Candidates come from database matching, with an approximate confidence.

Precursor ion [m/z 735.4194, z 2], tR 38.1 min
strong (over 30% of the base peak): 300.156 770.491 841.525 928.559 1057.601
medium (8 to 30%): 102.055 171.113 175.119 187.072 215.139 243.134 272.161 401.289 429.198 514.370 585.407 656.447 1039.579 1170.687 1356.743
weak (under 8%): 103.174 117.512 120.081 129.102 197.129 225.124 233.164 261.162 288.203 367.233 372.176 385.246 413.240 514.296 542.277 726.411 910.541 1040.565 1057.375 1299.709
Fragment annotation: 102.06 immonium E, 171.11 b2, 175.12 y1, 187.07 int. GE, 215.14 int. EL-CO, 225.12 int. EL-H2O, 243.13 int. EL, 272.16 a3, 288.20 y2, 300.16 b3, 372.18 int. ELE, 385.25 a4, 401.29 y3, 413.24 b4, 429.20 int. GELE, 514.37 y4, 542.28 b5, 585.41 y5, 656.45 y6, 726.41 precursor-H2O^2+, 770.49 y7, 841.53 y8, 910.54 y9-H2O, 928.56 y9, 1040.57 y10-NH3, 1057.60 y10, 1170.69 y11, 1356.74 y13
Proposed sequence: IGELESANAALLIR
Assignment confidence: secure
Elemental formula: C64H112N18O21
Monoisotopic mass: 1468.8249 Da
Precursor mass error: -0.5 ppm
Backbone bonds with an ion: 13 of 13
Source protein: Lamin (ANN_09802, A0ABQ8TMN6)
Protein's organism: Periplaneta americana
Stretches of unproven order: none

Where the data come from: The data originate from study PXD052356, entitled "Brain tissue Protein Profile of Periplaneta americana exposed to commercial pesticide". The sample material stems from Periplaneta americana. Sample conditions: material: brain tissue; treatment: commercial pesticide (Laxman Rekha). Protein digestion was performed with trypsin. Instrument and fragmentation method: Q Exactive, HCD.